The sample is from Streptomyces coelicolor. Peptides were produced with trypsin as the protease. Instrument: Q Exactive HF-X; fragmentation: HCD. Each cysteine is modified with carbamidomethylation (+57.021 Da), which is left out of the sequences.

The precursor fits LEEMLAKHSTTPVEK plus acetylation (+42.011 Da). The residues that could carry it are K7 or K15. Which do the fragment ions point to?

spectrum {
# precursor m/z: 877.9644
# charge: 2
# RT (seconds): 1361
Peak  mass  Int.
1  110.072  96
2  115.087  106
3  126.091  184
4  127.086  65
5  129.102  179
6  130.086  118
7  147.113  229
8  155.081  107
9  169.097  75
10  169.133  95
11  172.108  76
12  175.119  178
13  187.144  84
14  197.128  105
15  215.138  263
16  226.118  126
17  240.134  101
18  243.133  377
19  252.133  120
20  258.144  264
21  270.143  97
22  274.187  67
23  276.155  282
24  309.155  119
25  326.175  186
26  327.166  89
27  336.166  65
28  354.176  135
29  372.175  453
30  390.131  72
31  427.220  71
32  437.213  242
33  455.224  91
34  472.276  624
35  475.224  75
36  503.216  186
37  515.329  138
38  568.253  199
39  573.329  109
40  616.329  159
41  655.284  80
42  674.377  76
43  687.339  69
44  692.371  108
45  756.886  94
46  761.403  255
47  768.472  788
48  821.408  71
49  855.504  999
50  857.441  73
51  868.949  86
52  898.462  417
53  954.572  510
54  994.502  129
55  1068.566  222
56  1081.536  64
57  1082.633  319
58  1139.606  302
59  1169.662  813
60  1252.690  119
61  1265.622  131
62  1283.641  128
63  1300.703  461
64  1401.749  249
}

The modification sits at K7, so the peptide is LEEMLAK[Acetyl]HSTTPVEK. A fit to y2 at 276.155, y4 at 472.276 and y8 at 898.462 is obtained with K7 and not with K15.

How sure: 0.90
Peak annotations:
y1 +K: 147.113
y2 +E: 276.155
y4 +PV: 472.276
y5 +T: 573.329
y6 +T: 674.377
y7 +S: 761.403
y8 +H: 898.462
y9 +K[Acetyl]: 1068.566
y10 +A: 1139.606
y11 +L: 1252.690
y12^2 +M: 692.371
y13^2 +E: 756.886
y14^2 +E: 821.408
b2 +LE: 243.133
b3 +E: 372.175
b4 +M: 503.216
b6 +LA: 687.339
b7 +K[Acetyl]: 857.441
b8 +H: 994.502
b9 +S: 1081.536
b11 +TT: 1283.641
y1-H2O: 129.102
y1-NH3: 130.086
y2-H2O: 258.144
b11-H2O: 1265.622
a2: 215.138
a4: 475.224
precursor-H2O^2: 868.949
internal-PV-CO: 169.133
internal-PV: 197.128
internal-EEM: 390.131
internal-TPVE: 427.220
Imm-H: 110.072
Imm-K(ac)-NH3: 126.091